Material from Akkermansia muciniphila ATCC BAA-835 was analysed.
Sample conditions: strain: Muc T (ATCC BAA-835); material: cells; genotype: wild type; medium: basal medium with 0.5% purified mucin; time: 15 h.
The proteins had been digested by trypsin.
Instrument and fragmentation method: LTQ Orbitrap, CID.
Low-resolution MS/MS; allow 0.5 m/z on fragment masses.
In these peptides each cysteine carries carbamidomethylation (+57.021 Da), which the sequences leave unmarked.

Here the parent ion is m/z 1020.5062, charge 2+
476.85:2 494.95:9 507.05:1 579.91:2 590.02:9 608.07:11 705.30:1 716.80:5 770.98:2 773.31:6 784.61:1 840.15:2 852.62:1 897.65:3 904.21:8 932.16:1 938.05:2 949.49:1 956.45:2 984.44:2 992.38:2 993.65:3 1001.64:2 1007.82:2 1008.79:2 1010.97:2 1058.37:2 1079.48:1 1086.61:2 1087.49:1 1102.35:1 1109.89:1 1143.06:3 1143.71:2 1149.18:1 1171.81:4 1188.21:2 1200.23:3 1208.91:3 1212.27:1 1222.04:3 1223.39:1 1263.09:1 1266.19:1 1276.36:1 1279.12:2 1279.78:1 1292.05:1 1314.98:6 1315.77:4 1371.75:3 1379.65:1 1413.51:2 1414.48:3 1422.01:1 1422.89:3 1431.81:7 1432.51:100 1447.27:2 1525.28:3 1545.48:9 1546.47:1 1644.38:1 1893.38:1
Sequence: TMYVIPFCMGPLDSPLAK
Assignment confidence: very strong
Monoisotopic mass: 2038.9930 Da; Mass error: +2.4 ppm; Intensity explained: 65%; Bonds covered: 7 of 17; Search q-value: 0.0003; Precursor neutral mass: 2038.998 Da
Annotation:
b4: 494.95
a5: 579.91
b5-H2O: 590.02
b5: 608.07
y13++: 716.80
y14++: 773.31
y8: 840.15
y16++: 904.21
b9: 1143.06
y11: 1188.21
b10: 1200.23
y13-H2O: 1414.48
y13: 1432.51
b13: 1525.28
y14: 1545.48
y14 iso1: 1546.47